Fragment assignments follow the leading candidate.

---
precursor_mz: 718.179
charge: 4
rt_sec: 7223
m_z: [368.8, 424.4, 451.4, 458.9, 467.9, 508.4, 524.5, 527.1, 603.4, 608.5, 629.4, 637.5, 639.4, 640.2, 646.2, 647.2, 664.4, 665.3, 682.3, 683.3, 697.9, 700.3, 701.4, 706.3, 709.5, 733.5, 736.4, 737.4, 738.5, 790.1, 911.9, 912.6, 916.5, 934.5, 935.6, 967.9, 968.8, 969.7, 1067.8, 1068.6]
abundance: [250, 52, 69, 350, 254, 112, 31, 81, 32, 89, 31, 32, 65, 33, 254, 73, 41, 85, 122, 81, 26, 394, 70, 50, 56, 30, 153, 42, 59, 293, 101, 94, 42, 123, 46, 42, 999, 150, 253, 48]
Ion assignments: 368.8 -> y4^2, 451.4 -> y1, 467.9 -> y6^2, 508.4 -> y2, 524.5 -> y7^2, 637.5 -> y9-H2O^2, 639.4 -> y3, 640.2 -> y3 isotope, 646.2 -> y9^2, 709.5 -> a1, 733.5 -> b7^2, 736.4 -> y4, 790.1 -> b8^2, 911.9 -> b10^2, 916.5 -> y6-H2O, 934.5 -> y6, 935.6 -> y6 isotope, 968.8 -> b11^2, 1067.8 -> b13^2
Suggested sequence: (tmtpro)-K(tmtpro)LVELC(cam)NLPFLPTPMGK(tmtpro) - 99%
Molecular formula: C114[13C]21H224N24[15N]6O32S2
Share of listed intensity explained: 61%
Backbone bonds with an ion: 8 of 16
Organism: Rattus norvegicus
Precursor neutral mass: 2868.687 Da

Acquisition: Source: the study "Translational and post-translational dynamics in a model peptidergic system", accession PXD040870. The material is from Rattus norvegicus. Sample conditions: strain: Sprague Dawley; material: supraoptic nucleus (neuronal cell bodies); group: treatments mixed within TMT plex: control and 48 h water deprivation; fraction: 12. Digestion was done with trypsin. Data were collected with CID fragmentation on Orbitrap Fusion Lumos. MS2 resolution: low (0.5 m/z tolerance).